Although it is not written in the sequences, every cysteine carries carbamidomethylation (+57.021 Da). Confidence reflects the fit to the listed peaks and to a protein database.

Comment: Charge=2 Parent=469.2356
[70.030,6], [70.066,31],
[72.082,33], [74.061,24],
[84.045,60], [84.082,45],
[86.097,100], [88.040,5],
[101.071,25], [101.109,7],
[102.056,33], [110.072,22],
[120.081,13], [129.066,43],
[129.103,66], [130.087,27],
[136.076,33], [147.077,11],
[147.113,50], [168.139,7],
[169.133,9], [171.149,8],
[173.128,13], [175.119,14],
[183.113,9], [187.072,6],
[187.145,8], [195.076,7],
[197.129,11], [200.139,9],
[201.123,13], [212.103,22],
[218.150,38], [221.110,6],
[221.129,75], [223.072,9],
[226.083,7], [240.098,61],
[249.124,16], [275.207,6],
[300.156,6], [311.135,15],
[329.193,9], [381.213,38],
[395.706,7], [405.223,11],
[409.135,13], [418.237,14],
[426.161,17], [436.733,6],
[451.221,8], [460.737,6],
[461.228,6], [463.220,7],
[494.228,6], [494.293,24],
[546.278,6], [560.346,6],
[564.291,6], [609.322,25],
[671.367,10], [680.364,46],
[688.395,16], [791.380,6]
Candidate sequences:
  EQADIYAK	very strong
Modified residues: none | Elemental formula: C41H64N10O15 | Theoretical neutral mass: 936.4553 Da | Precursor mass error: +1.5 ppm | Share of listed intensity explained: 59% | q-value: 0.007 | From protein: Actin-related protein 7 (ARP7, Q12406) | Location: 252-259 | Protein's organism: Saccharomyces cerevisiae | Stretches of unproven order: E1-Q2
Peak annotations:
y1 147.113
y2 218.150
y3 381.213
y4 494.293
y5 609.322
y6 680.364
y1-H2O 129.103
y1-NH3 130.087
y2-H2O 200.139
y2-NH3 201.123
y7-H2O^2+ 395.706
b2-H2O 240.098
b3-H2O 311.135
b4-H2O 426.161
a1 102.056
int. AD 187.072
int. ADI 300.156
int. ADIY 463.220
imm E-H2O 84.045
imm K-NH3 84.082
imm L/I 86.097
imm D 88.040
imm Q 101.071
imm K 101.109
imm Y 136.076

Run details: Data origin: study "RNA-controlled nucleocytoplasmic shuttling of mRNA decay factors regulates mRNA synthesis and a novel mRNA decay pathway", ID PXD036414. Organism of origin: Saccharomyces cerevisiae. The study asks how nucleocytoplasmic shuttling of the yeast mRNA decay factor Xrn1, imported by the karyopherin Kap120 through two nuclear localization sequences, controls mRNA synthesis and decay. Proteomics runs profile the interactome of FLAG-tagged Xrn1 purified from yeast. Conditions of this sample: treatment: anti-FLAG pull-down (bait Xrn1-FLAG); extract: SDS-PAGE in-gel tryptic digest. Digestion: trypsin. Fragment spectra were generated by HCD and measured on Q Exactive.